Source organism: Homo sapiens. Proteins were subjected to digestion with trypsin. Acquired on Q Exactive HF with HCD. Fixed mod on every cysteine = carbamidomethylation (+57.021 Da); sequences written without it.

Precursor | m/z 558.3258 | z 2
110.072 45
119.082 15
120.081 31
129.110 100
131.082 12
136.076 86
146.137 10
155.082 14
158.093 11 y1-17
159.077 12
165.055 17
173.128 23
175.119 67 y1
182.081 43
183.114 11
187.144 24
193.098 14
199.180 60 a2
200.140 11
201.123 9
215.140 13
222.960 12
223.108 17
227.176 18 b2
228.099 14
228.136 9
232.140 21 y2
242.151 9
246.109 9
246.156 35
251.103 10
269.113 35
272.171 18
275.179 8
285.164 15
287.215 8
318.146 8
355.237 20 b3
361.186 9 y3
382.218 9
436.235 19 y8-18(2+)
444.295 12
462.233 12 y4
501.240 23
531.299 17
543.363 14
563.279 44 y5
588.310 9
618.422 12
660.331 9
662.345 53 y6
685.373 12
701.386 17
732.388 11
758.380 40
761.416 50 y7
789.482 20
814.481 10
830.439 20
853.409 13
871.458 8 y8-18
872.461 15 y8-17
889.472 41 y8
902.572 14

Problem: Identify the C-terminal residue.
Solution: R = arginine.

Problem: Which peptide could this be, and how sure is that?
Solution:
  LIQVVTTEGR [99%]

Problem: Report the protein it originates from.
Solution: Dihydropteridine reductase (QDPR, P09417), residues 227 to 236.

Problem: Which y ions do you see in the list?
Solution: y1, y2, y3, y4, y5, y6, y7 and y8.

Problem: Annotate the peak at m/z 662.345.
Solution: What appears at m/z 662.345 is y6, namely the last 6 residues (VTTEGR), charge 1+.

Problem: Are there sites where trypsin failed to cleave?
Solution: Missed cleavages: none.